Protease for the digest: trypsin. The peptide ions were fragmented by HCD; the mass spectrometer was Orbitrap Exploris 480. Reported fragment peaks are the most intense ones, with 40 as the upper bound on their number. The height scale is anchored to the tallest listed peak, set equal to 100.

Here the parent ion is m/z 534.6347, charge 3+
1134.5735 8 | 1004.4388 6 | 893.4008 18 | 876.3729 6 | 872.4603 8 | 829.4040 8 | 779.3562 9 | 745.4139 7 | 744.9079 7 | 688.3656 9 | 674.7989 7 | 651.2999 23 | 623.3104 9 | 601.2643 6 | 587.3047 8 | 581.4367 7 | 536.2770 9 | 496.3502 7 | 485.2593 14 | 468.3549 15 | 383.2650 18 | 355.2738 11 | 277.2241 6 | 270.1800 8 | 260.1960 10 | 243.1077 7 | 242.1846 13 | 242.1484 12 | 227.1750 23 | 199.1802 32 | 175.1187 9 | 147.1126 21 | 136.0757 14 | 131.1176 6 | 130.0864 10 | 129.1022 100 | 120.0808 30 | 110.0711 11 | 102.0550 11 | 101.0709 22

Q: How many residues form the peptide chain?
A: Residues: 13.

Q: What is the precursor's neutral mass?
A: 1600.882 Da, i.e. (m/z − 1.00728) × 3.

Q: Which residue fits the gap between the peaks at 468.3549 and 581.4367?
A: Observed 113.0818, residue mass 113.0841, matched to leucine or isoleucine (L/I).

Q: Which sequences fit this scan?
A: IKLLIQNQDEM(ox)IK
Match probability: 99%

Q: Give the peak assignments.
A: Q immonium at 101.0709 | E immonium at 102.0550 | y1-H2O at 129.1022 | y1-NH3 at 130.0864 | y1 at 147.1126 | b2 at 242.1846 | y2 at 260.1960 | b3 at 355.2738 | b4 at 468.3549 | y4 at 536.2770 | b5 at 581.4367 | y5-CH4SO at 587.3047 | y5 at 651.2999 | y12^2 at 744.9079 | y12^2 isotope at 745.4139 | y6 at 779.3562 | y7-CH4SO at 829.4040 | y7-NH3 at 876.3729 | y7 at 893.4008 | y8-NH3 at 1004.4388